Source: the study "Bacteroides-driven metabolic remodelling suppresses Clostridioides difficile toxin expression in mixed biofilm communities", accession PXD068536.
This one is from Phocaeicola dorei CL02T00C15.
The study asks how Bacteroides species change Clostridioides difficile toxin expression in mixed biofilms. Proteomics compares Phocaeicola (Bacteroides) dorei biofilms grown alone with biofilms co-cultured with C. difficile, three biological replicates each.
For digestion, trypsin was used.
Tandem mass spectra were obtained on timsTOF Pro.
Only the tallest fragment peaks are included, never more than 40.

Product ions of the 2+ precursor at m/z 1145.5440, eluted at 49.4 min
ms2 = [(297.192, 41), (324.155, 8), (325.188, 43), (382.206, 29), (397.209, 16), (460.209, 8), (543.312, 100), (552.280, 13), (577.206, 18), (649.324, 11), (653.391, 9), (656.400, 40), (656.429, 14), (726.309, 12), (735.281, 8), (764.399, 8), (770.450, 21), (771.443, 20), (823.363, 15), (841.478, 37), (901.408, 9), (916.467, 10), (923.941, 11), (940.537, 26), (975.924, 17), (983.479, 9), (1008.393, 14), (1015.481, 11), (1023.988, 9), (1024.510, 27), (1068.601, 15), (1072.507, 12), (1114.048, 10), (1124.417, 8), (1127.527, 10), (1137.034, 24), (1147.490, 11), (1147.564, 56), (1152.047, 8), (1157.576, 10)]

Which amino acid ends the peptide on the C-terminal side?
Lysine, symbol K.

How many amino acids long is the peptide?
Residue count: 20.

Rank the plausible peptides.
NEWM(ox)GTSWDVQVANLPEAVK 0.99

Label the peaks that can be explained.
325.188 is internal NLP | 397.209 is internal PEAV | 543.312 is y5 | 577.206 is b4 | 656.400 is y6 | 735.281 is b6 | 770.450 is y7 | 841.478 is y8 | 940.537 is y9 | 1008.393 is b8 | 1015.481 is y18-NH3²⁺ | 1023.988 is y18²⁺ | 1068.601 is y10 | 1137.034 is p-NH3²⁺

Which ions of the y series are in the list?
y5, y6, y7, y8, y9, y10 and y18.